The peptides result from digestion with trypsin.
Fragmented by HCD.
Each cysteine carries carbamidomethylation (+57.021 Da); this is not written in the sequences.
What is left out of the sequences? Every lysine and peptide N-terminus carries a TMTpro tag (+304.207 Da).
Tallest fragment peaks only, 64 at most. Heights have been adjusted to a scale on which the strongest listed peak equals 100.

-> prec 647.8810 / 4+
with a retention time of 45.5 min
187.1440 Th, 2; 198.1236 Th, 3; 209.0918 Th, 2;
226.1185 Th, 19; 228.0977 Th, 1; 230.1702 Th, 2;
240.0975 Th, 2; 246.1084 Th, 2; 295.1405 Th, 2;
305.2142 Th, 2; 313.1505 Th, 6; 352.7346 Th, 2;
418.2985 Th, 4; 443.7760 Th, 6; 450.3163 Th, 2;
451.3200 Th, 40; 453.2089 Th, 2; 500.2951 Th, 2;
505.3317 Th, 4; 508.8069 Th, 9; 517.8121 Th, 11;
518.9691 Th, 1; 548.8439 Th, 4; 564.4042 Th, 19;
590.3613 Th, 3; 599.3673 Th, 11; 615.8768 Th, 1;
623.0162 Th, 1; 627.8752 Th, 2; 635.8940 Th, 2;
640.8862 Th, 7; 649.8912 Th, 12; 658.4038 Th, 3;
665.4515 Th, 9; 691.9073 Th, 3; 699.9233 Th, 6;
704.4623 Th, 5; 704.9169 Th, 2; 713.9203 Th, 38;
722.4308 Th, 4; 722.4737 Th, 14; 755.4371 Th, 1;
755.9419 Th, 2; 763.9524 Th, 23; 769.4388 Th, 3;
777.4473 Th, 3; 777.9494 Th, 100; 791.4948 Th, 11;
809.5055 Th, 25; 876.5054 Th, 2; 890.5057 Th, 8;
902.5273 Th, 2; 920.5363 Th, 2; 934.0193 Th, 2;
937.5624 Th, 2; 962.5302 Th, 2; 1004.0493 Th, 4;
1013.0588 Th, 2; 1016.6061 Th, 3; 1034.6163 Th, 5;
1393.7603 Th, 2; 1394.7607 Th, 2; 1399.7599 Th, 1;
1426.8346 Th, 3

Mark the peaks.
451.3200: y1
564.4042: y2
665.4515: y3
722.4737: y4
809.5055: y5
937.5624: y6
1034.6163: y7
517.8121: y7²⁺
418.2985: b1
505.3317: b2
443.7760: b5²⁺
548.8439: b7²⁺
599.3673: b8²⁺
649.8912: b9²⁺
1426.8346: b10
713.9203: b10²⁺
777.9494: b11²⁺
890.5057: b13²⁺
934.0193: b14²⁺
962.5302: b15²⁺
1013.0588: b16²⁺
704.4623: y4-H2O
352.7346: y4-H2O²⁺
791.4948: y5-H2O
920.5363: y6-NH3
1016.6061: y7-H2O
508.8069: y7-H2O²⁺
590.3613: b8-H2O²⁺
640.8862: b9-H2O²⁺
704.9169: b10-H2O²⁺
769.4388: b11-NH3²⁺
1004.0493: b16-H2O²⁺
198.1236: internal PQ-CO
226.1185: internal PQ
228.0977: internal SGT-H2O
246.1084: internal SGT
295.1405: internal SPQ-H2O
313.1505: internal SPQ
305.2142: whole tag

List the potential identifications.
* LSPQRPLTTQQPQSGTLK, 99%

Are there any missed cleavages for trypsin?
No site was missed.